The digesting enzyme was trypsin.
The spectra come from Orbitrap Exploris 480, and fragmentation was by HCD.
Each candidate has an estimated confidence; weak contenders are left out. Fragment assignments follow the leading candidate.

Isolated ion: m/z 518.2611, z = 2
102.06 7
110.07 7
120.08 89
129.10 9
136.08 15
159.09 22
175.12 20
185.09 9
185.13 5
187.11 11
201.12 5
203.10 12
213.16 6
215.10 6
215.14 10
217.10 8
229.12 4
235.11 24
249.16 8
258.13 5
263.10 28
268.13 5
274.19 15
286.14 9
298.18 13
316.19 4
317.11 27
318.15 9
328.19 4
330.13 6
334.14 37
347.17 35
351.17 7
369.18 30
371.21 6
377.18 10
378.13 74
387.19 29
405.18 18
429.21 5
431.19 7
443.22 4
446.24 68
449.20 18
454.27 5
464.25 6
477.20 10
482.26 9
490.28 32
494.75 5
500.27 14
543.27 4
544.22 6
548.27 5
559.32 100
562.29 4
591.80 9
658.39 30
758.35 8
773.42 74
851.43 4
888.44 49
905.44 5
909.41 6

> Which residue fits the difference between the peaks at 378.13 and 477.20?
The observed gap, 99.07, agrees with the residue mass of valine (V), 99.07.

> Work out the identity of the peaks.
y5: 559.32
immonium F: 120.08
b3: 378.13
y7: 773.42
y4: 446.24
y8: 888.44
y3: 347.17
y6: 658.39
b2: 263.10
a2: 235.11
y1: 175.12
a4: 449.20
int. DV-CO: 187.11
b4: 477.20
int. DV: 215.10
int. VL: 213.16
y4-NH3: 429.21
int. DVL: 328.19
int. DDVL: 443.22

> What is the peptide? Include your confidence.
FDDVLVGDR (99%)

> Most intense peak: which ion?
At m/z 559.32 the ion is y5, which denotes the last 5 residues (LVGDR), charge 1+.